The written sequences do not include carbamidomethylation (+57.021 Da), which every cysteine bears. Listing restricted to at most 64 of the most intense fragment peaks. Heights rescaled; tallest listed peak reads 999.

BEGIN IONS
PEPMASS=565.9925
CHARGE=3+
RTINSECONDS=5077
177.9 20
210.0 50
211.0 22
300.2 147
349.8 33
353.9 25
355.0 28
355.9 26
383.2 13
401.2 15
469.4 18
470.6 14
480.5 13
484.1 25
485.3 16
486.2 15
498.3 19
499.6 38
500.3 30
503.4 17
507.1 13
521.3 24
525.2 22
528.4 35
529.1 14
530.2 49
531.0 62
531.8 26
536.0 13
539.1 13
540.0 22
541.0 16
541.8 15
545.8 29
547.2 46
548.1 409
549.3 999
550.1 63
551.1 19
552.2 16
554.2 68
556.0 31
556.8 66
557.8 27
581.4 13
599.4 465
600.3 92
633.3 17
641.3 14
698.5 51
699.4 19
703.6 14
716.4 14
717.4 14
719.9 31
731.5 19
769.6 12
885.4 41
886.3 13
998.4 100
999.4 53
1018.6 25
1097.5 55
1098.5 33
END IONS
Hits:
1. SAGLQAIDEIVPTLLR 0.99
Modified residues: none; Formula: C75H130N20O24; Monoisotopic mass: 1694.9567 Da; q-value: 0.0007; Measured neutral mass: 1694.956 Da; Order not shown by the fragments: S1-E9, P12-R16
Peak annotations: {"300.2": "y5(2+)", "349.8": "y6(2+)", "499.6": "b10(2+)", "549.3": "b11(2+)", "599.4": "y5", "600.3": "y5+i", "698.5": "y6", "699.4": "y6+i", "885.4": "b9", "886.3": "b9+i", "998.4": "b10", "999.4": "b10+i", "1097.5": "b11", "1098.5": "b11+i"}

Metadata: Only two runs are present: one labelled as a control and one labelled 'PDSSalt', probably a salt treatment or a different sample type. Proteolysis was carried out with trypsin. Dissociation method: CID. Fragment m/z values are accurate only to about 0.5.